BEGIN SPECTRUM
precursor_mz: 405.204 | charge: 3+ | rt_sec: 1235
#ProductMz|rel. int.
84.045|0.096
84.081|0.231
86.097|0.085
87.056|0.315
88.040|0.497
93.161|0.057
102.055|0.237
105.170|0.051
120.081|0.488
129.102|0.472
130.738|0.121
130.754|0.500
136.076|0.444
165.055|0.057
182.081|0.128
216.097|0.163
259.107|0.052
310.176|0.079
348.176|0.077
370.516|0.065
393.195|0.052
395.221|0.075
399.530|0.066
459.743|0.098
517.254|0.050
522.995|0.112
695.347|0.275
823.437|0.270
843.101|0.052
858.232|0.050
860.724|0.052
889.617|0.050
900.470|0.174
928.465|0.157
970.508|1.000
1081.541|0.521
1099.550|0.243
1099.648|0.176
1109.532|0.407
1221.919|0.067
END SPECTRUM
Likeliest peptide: NEFKNRDKY, probability 0.99
Mods: none
Molecular formula: C53H80N16O17
Backbone bonds with an ion: 6 of 8
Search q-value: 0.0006
Taxon: Homo sapiens
Neutral mass: 1212.590 Da
Order not fixed by the main ion series: N5-D7
Identified fragments:
182.08,y1+
310.18,y2+
695.35,y5+
348.18,y5++
823.44,y6+
970.51,y7+
1099.55,y8+
1081.54,y8-H2O+
87.06,a1+
216.10,a2+
399.53,parent-NH3+++
84.05,imm. E-H2O
84.08,imm. K-NH3
88.04,imm. D
102.06,imm. E
120.08,imm. F
136.08,imm. Y

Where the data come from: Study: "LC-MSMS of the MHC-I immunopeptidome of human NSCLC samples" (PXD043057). The sample is from Homo sapiens. No protease was used to prepare these peptides. Instrument used: orbitrap.